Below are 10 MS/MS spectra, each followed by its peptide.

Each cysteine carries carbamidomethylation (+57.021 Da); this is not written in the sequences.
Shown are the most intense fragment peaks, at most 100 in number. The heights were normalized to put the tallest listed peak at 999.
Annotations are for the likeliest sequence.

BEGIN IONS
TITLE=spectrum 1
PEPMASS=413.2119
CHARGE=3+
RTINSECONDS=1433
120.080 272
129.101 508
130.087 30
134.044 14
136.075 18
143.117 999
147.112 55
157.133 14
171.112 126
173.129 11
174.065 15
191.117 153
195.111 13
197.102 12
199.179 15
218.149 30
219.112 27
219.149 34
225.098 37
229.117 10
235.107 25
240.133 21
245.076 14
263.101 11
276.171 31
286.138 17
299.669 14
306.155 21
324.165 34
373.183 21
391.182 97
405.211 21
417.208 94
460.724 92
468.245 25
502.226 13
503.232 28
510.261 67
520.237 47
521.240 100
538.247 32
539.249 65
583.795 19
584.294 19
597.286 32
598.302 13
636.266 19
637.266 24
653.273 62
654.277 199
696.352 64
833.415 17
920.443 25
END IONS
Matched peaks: immonium F = 120.080, y1-H2O = 129.101, y1-NH3 = 130.087, immonium Y = 136.075, y1 = 147.112, a2 = 191.117, y2 = 218.149, b2 = 219.112, internal VSH-H2O = 306.155, internal VSH = 324.165, b4 = 405.211, y7 2+ = 417.208, y8 2+ = 460.724, y4 = 468.245, y9 2+ = 510.261, y10 2+ = 583.795, y10 2+ 13C = 584.294, y5 = 597.286, y6 = 696.352, y7 = 833.415, y8 = 920.443
Hits:
- AFVSHVESYAK: secure, 99%
Modifications: none
Intensity explained: 43%
Cleavages seen: 9 of 10
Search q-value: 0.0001

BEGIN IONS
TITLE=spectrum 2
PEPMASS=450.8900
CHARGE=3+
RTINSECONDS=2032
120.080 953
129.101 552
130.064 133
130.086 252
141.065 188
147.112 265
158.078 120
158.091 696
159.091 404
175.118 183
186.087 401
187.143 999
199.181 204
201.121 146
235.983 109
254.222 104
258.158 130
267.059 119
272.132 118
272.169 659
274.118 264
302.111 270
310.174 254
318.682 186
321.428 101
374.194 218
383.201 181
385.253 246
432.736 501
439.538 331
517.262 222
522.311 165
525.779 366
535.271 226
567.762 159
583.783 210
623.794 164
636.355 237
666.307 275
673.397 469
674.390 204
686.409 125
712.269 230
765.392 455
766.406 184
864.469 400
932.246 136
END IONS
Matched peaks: a2 = 158.091, immonium W = 159.091, y1 = 175.118, b2 = 186.087, y2 = 272.169, internal DW-CO = 274.118, internal DW = 302.111, y5 2+ = 318.682, y6-H2O 2+ = 374.194, y6 2+ = 383.201, y3 = 385.253, y7 2+ = 432.736, y8-NH3 2+ = 517.262, y4 = 522.311, y8 2+ = 525.779, y5 = 636.355, y6 = 765.392, y7 = 864.469
Hits:
- NADWVENHIPR: secure, 99%
Modifications: none
Intensity explained: 45%
Cleavages seen: 9 of 10
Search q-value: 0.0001
From protein: Nuclear cap-binding protein subunit 1 (ncbp-1, O01763)

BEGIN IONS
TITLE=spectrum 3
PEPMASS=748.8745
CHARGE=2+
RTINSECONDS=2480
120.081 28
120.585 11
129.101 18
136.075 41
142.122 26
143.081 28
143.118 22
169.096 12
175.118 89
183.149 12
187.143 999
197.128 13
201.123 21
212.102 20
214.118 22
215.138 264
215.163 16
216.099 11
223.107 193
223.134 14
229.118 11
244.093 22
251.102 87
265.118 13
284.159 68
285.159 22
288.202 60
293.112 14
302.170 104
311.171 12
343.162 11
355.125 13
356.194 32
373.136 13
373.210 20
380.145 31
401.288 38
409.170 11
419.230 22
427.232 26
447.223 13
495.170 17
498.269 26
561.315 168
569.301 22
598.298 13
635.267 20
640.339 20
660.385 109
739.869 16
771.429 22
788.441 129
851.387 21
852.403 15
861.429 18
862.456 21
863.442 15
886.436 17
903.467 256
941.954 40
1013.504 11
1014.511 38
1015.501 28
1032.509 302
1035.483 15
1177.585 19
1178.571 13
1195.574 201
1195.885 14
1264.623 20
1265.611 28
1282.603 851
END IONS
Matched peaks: immonium Y = 136.075, y1 = 175.118, a2 = 187.143, b2-H2O = 197.128, internal IS = 201.123, b2 = 215.138, internal DQ-CO = 216.099, internal SY-CO = 223.107, internal DQ = 244.093, internal SY = 251.102, internal YE-CO = 265.118, b3-H2O = 284.159, y2 = 288.202, internal YE = 293.112, b3 = 302.170, internal DQV = 343.162, internal EDQ-H2O = 355.125, internal EDQ = 373.136, internal SYE = 380.145, y3 = 401.288, b4-H2O = 447.223, internal SYED = 495.170, y4 = 561.315, y5 = 660.385, prec-H2O 2+ = 739.869, y6 = 788.441, y7-NH3 = 886.436, y7 = 903.467, y8 = 1032.509, y9 = 1195.574, y10 = 1282.603
Hits:
- TISYEDQVCILR: secure, 99%
Modifications: only the fixed ones
Intensity explained: 84%
Cleavages seen: 10 of 11
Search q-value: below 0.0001
From protein: COP9 signalosome complex subunit 4 (csn-4, Q9N359)

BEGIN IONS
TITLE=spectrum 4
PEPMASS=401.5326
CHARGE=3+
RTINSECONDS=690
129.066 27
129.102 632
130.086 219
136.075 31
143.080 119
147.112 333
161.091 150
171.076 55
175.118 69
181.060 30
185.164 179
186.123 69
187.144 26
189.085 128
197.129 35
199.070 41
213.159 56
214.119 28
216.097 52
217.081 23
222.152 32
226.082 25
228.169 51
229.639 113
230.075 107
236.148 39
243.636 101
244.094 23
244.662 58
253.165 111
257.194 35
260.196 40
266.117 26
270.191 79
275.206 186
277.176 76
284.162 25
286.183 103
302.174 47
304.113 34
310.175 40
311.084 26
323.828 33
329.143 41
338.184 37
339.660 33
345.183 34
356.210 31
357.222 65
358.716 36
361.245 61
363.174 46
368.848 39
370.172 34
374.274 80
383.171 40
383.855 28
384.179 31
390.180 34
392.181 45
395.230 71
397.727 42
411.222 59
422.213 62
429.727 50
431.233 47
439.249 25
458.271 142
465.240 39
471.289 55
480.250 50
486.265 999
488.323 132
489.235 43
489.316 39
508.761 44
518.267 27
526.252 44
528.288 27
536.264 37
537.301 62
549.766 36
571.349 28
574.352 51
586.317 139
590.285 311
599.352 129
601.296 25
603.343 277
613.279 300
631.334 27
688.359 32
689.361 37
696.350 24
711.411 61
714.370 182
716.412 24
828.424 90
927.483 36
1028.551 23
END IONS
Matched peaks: y1-H2O = 129.102, y1-NH3 = 130.086, y1 = 147.112, a2 = 216.097, b2-H2O = 226.082, b2 = 244.094, y2 = 260.196, y6 2+ = 356.210, y3 = 361.245, y7-CH4SO 2+ = 397.727, y7 2+ = 429.727, y8 2+ = 480.250, y9-NH3 2+ = 536.264, y5 = 574.352, y6 = 711.411
Hits:
- NETM(ox)HNVTLK: probable, 90%
Modifications: oxidation on M4
Intensity explained: 20%
Cleavages seen: 7 of 9
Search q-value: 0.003
From protein: A-to-I RNA editing regulator adr-1 (adr-1, Q9U3D6)

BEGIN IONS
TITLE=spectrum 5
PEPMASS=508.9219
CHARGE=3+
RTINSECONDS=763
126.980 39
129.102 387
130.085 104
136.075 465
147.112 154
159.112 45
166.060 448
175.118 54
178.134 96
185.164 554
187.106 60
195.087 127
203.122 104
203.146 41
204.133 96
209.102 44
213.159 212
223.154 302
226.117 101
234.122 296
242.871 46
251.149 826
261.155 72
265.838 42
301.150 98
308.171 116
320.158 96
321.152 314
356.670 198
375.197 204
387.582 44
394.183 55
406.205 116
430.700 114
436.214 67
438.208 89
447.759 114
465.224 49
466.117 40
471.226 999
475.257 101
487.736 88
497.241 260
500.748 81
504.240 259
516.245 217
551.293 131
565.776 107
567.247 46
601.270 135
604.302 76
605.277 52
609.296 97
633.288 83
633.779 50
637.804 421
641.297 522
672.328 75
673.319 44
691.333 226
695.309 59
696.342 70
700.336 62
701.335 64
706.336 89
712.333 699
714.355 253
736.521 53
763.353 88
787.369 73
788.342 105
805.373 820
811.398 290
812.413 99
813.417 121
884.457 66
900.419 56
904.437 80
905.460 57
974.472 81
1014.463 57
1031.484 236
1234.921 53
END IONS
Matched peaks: y1-H2O = 129.102, y1-NH3 = 130.085, immonium Y = 136.075, y1 = 147.112, y2-NH3 = 187.106, internal HG = 195.087, y2 = 204.133, internal AH = 209.102, a2 = 223.154, b2 = 251.149, y3 = 261.155, internal GSVG = 301.150, b3 = 308.171, internal VGY = 320.158, y6 2+ = 321.152, y7 2+ = 356.670, y4 = 375.197, y8 2+ = 406.205, y14 3+ = 471.226, y9 2+ = 487.736, y5 = 504.240, y10 2+ = 516.245, b6 = 551.293, y11 2+ = 565.776, y12 2+ = 609.296, y13 2+ = 637.804, y6 = 641.297, y7-NH3 = 695.309, b7-H2O = 696.342, y14 2+ = 706.336, y7 = 712.333, b7 = 714.355, y8 = 811.398, b8 = 813.417, b9 = 884.457, y9 = 974.472, y10-NH3 = 1014.463, y10 = 1031.484
Hits:
- LHGSVGYVAHENGGK: secure, 99%
Modifications: none
Intensity explained: 61%
Cleavages seen: 14 of 14
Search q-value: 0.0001
From protein: Lupus La protein (ssb-1, O01806)

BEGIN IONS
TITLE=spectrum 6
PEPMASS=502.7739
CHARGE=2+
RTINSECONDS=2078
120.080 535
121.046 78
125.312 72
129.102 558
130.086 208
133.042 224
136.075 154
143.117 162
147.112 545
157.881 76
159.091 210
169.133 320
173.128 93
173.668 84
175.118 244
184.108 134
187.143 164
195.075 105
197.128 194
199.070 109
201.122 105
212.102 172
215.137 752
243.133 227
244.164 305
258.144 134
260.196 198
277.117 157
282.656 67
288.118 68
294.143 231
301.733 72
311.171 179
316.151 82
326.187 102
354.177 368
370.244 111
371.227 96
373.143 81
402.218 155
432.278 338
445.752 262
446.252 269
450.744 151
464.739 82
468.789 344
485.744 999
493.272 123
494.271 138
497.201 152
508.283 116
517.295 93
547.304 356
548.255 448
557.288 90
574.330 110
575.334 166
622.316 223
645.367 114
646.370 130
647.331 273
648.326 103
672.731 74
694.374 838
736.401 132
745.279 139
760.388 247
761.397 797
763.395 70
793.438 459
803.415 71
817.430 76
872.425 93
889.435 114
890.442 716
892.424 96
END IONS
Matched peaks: immonium F = 120.080, y1-H2O = 129.102, y1-NH3 = 130.086, y1 = 147.112, a2 = 184.108, b2-NH3 = 195.075, b2 = 212.102, y2 = 260.196, internal DAT = 288.118, b3-NH3 = 294.143, b3 = 311.171, y4 = 432.278, y8 2+ = 445.752, y8 2+ 13C = 446.252, prec-NH3 2+ = 494.271, y5 = 547.304, y6 = 694.374, y7 = 793.438
Hits:
- NPVFDATLK: secure, 99%
Modifications: none
Intensity explained: 33%
Cleavages seen: 7 of 8
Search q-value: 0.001
From protein: Diacylglycerol kinase (dgk-4, H2KZC9)

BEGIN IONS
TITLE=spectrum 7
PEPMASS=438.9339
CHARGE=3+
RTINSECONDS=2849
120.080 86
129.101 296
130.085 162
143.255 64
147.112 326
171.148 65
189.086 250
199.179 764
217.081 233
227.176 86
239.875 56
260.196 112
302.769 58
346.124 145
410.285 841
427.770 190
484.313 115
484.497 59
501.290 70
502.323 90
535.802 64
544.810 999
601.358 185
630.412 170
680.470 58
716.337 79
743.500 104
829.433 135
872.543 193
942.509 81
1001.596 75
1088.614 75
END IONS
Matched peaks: y1-H2O = 129.101, y1-NH3 = 130.085, y1 = 147.112, internal SE-CO = 189.086, a2 = 199.179, internal SE = 217.081, b2 = 227.176, y2 = 260.196, internal SEE = 346.124, y7-H2O 2+ = 427.770, y4-H2O = 484.313, y8 2+ = 501.290, y4 = 502.323, y9-H2O 2+ = 535.802, y9 2+ = 544.810, y10 2+ = 601.358, y5 = 630.412, y6 = 743.500, y7 = 872.543, b8 = 942.509, y8 = 1001.596, y9 = 1088.614
Hits:
- LISEEIKEILK: secure, 99%
Modifications: none
Intensity explained: 76%
Cleavages seen: 10 of 10
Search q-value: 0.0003
From protein: Probable glycerol-3-phosphate dehydrogenase 2 (gpdh-2, P34517)

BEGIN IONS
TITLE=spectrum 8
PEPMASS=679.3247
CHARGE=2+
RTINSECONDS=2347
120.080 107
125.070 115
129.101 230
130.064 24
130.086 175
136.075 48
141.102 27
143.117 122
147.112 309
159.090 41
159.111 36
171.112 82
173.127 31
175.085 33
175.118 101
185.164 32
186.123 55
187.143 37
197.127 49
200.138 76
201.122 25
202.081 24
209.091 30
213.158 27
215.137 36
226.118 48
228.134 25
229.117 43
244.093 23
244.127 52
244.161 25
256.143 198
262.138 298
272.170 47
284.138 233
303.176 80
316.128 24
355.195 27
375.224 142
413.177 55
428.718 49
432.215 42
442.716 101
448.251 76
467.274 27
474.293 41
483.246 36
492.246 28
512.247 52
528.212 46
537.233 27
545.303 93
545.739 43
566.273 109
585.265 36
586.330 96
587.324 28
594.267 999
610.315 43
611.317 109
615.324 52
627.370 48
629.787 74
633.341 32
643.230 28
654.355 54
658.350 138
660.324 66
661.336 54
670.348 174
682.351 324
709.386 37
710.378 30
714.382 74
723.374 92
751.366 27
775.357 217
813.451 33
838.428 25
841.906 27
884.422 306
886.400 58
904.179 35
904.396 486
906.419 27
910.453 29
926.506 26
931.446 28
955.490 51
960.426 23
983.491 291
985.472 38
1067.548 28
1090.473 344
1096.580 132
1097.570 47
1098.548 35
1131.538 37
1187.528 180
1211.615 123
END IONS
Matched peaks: a2 = 143.117, immonium W = 159.090, b2 = 171.112, y1 = 175.118, y3 = 303.176, internal PWE = 413.177, y4 = 432.215, y9-NH3 2+ = 537.233, y5 = 545.303, y9 2+ = 545.739, y10-H2O 2+ = 585.265, y10 2+ = 594.267, y11 2+ = 629.787, internal PWEDD = 643.230, y6 = 660.324, y7 = 775.357, y8 = 904.396, y9 = 1090.473, y10 = 1187.528
Hits:
- VAPWEDDLEAGR: secure, 99%
Modifications: none
Intensity explained: 34%
Cleavages seen: 10 of 11
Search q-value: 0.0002
From protein: DNA-directed RNA polymerase I subunit RPA2 homolog (rpoa-2, Q27493)

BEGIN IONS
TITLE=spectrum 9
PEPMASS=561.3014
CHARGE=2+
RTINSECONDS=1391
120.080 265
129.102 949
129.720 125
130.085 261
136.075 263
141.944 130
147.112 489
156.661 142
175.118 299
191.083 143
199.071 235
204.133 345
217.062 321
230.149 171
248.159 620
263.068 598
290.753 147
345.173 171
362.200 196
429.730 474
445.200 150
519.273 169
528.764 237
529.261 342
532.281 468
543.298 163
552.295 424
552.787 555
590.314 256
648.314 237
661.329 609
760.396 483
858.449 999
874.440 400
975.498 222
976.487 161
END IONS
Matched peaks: immonium F = 120.080, y1-H2O = 129.102, y1-NH3 = 130.085, y1 = 147.112, y2-H2O = 230.149, y2 = 248.159, y3-NH3 = 345.173, y3 = 362.200, b4 = 532.281, prec-H2O 2+ = 552.295, prec-NH3 2+ = 552.787, y5 = 590.314, b5 = 661.329, b6 = 760.396, b7 = 874.440, b8 = 975.498
Hits:
- RLFDEVNTK: secure, 99%
Modifications: none
Intensity explained: 54%
Cleavages seen: 5 of 8
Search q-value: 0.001
From protein: Glucosidase 2 subunit beta (CELE_ZK1307.8, G5EC87)

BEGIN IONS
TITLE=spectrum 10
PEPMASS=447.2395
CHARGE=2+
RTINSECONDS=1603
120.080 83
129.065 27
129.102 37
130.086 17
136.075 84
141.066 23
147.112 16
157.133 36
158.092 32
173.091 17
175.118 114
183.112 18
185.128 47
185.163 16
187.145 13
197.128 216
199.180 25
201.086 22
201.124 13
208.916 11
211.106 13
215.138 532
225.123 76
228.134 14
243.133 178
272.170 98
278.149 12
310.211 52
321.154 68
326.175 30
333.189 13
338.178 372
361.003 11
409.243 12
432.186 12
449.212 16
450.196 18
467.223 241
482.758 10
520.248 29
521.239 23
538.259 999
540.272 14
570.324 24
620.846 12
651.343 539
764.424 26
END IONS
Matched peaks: immonium Y = 136.075, internal IA-CO = 157.133, y1-NH3 = 158.092, internal AE-CO = 173.091, y1 = 175.118, internal IA = 185.128, internal AE = 201.086, a2 = 215.138, b2-H2O = 225.123, b2 = 243.133, y2-NH3 = 321.154, y5 2+ = 326.175, y2 = 338.178, b4-H2O = 409.243, y3-H2O = 449.212, y3-NH3 = 450.196, y3 = 467.223, y4-H2O = 520.248, y4 = 538.259, y5 = 651.343, y6 = 764.424
Hits:
- ELIAEYR: secure, 99%
Modifications: none
Intensity explained: 81%
Cleavages seen: 6 of 6
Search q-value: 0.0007
From protein: DNA replication licensing factor mcm-5 (mcm-5, Q21902)

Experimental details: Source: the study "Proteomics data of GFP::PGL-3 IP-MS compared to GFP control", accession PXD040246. This sample is of Caenorhabditis elegans origin. Proteolysis: trypsin. For these measurements the instrument was Orbitrap Exploris 480 and fragmentation was done by HCD.